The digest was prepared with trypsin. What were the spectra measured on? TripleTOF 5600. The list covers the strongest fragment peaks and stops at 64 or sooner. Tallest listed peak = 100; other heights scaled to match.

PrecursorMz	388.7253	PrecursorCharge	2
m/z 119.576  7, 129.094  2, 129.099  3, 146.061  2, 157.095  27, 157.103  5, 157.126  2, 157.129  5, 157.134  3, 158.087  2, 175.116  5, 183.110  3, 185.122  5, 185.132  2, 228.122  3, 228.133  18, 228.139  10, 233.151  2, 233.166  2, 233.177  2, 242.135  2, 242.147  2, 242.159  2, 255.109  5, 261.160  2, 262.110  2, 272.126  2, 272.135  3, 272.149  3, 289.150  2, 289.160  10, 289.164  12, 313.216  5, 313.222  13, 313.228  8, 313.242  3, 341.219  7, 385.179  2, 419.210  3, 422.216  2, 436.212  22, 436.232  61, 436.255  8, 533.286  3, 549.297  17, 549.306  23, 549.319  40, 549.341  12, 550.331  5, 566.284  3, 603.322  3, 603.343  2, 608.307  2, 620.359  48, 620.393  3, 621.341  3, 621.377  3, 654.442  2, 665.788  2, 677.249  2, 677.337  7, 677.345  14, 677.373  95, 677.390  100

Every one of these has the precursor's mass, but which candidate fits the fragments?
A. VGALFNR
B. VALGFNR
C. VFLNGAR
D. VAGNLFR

Result: A, VGALFNR.

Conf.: confident
Peak assignments:
175.116  y1
289.160  y2
436.232  y3
549.319  y4
620.359  y5
677.373  y6
157.095  b2
228.133  b3
341.219  b4
272.135  y2-NH3
419.210  y3-NH3
603.322  y5-NH3
313.222  a4
233.166  LF-CO internal
261.160  LF internal